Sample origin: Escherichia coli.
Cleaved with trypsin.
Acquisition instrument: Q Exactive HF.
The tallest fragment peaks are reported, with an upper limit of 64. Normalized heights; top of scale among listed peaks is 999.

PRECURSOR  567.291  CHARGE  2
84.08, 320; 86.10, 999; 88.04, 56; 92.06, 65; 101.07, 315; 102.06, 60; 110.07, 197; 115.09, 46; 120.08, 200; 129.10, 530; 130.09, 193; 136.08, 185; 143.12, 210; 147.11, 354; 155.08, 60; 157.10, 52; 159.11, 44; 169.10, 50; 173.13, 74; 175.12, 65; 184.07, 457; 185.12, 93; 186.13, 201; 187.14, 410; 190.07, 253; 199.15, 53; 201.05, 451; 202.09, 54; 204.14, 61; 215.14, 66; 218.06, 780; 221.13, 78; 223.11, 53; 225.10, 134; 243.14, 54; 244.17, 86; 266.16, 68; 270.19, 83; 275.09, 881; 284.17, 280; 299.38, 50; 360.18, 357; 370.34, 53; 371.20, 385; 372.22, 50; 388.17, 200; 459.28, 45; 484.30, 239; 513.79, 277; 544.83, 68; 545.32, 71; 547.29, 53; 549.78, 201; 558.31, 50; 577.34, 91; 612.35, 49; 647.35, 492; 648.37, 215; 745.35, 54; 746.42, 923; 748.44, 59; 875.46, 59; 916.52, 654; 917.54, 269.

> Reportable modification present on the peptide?
Yes, namely carbamidomethylation on C2.

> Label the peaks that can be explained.
147.11 is y1, 284.17 is y2, 371.20 is y3, 484.30 is y4, 647.35 is y5, 746.42 is y6, 916.52 is y8, 218.06 is b2, 275.09 is b3, 388.17 is b4, 129.10 is y1-H2O, 130.09 is y1-NH3, 266.16 is y2-H2O, 190.07 is a2, 225.10 is SH internal, 270.19 is GIV internal, 84.08 is imm K-NH3, 86.10 is imm L/I, 110.07 is imm H, 136.08 is imm Y

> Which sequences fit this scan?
{"GC(cam)GIVYISHK": 0.99}